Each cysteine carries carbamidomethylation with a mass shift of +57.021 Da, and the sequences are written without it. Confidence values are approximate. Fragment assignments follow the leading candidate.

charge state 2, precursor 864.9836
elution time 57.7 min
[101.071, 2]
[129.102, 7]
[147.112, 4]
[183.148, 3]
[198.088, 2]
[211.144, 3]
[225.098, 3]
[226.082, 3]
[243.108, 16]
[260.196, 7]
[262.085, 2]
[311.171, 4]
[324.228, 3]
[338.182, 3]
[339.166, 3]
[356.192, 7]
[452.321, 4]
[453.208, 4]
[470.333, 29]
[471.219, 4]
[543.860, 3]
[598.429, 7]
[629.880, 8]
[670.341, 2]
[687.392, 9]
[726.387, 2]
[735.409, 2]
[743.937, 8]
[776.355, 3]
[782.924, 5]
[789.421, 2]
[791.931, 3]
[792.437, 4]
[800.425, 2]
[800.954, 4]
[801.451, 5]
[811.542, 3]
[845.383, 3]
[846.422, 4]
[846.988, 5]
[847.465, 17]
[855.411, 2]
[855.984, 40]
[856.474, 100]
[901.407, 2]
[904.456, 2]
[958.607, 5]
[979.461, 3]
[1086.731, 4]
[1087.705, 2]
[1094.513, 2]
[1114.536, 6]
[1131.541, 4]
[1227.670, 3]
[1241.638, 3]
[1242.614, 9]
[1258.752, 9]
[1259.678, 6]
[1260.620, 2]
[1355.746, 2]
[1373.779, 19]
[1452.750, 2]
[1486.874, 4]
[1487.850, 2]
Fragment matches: 147.112 -> y1 +K, 260.196 -> y2 +L, 470.333 -> y4 +PI, 598.429 -> y5 +K, 811.542 -> y7 +NV, 958.607 -> y8 +F, 543.860 -> y9(2+) +K, 1258.752 -> y11 +GD, 629.880 -> y11(2+), 1373.779 -> y12 +N(deam), 687.392 -> y12(2+), 1486.874 -> y13 +I, 743.937 -> y13(2+), 800.954 -> y14(2+) +N, 243.108 -> b2 +QN, 356.192 -> b3 +I, 471.219 -> b4 +N(deam), 1131.541 -> b10, 791.931 -> b14(2+), 129.102 -> y1-H2O, 452.321 -> y4-H2O, 792.437 -> y14-NH3(2+), 225.098 -> b2-H2O, 226.082 -> b2-NH3, 338.182 -> b3-H2O, 339.166 -> b3-NH3, 453.208 -> b4-H2O, 901.407 -> b8-NH3, 1242.614 -> b11-NH3, 670.341 -> b12-NH3(2+), 1452.750 -> b13-NH3, 726.387 -> b13-H2O(2+), 782.924 -> b14-H2O(2+), 101.071 -> a1, 855.984 -> prec-H2O(2+), 856.474 -> prec-NH3(2+), 183.148 -> int(PI-CO), 211.144 -> int(PI), 324.228 -> int(PIL), 801.451 -> y14(2+) 13C
Rank 1: QNIN(deam)GDKFNVKPILK, high
Elemental formula: C78H129N21O23 | Precursor mass error: -2.5 ppm | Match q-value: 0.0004

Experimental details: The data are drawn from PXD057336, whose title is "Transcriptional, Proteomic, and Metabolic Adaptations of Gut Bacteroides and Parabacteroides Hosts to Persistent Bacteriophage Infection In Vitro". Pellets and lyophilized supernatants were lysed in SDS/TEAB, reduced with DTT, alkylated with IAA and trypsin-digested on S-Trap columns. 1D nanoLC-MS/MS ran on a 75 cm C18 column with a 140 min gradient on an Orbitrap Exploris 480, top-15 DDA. The digestion used trypsin. Instrument = Orbitrap Exploris 480; fragmentation = HCD.